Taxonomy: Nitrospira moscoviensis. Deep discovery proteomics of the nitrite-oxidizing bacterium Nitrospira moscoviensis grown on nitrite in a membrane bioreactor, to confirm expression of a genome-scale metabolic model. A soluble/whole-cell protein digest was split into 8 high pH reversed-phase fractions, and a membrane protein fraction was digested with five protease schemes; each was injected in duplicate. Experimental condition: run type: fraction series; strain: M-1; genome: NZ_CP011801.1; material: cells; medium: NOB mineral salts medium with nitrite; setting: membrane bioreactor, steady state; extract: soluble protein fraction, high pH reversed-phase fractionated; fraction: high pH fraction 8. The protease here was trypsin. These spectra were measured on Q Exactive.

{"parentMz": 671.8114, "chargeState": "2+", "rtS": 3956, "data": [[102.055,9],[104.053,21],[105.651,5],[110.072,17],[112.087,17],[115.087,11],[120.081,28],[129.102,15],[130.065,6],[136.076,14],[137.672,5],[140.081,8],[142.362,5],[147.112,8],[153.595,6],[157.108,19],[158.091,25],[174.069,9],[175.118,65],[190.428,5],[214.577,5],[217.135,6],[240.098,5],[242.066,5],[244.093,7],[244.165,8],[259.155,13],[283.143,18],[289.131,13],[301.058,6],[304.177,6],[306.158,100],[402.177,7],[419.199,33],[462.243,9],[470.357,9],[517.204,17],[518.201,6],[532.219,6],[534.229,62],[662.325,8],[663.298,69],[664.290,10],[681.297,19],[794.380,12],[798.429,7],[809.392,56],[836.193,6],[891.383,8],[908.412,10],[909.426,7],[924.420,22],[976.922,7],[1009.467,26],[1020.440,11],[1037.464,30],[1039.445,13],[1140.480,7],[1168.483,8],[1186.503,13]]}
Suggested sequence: RFDDFLNEMR, probability 0.99
Chemical formula: C58H87N17O18S | Precursor mass error: -4.0 ppm | Backbone bonds with an ion: 8 of 9 | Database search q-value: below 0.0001 | Source protein: Putative dCTP deaminase (NITMOv2_3786, A0A0K2GHR9) | Neutral mass: 1341.608 Da | Residues the ladder does not order: N7-E8
Identified fragments: 102.055 imm. E | 104.053 imm. M | 112.087 imm. R-NH3 | 120.081 imm. F | 157.108 y1-H2O+ | 158.091 y1-NH3+ | 175.118 y1+ | 244.093 int. NE | 289.131 y2-NH3+ | 304.177 b2+ | 306.158 y2+ | 402.177 b3-NH3+ | 419.199 b3+ | 517.204 b4-NH3+ | 532.219 y4-NH3+ | 534.229 b4+ | 662.325 y5+ | 663.298 p-NH3++ | 681.297 b5+ | 794.380 b6+ | 809.392 y6+ | 924.420 y7+ | 1009.467 a8+ | 1020.440 b8-NH3+ | 1037.464 b8+ | 1039.445 y8+ | 1186.503 y9+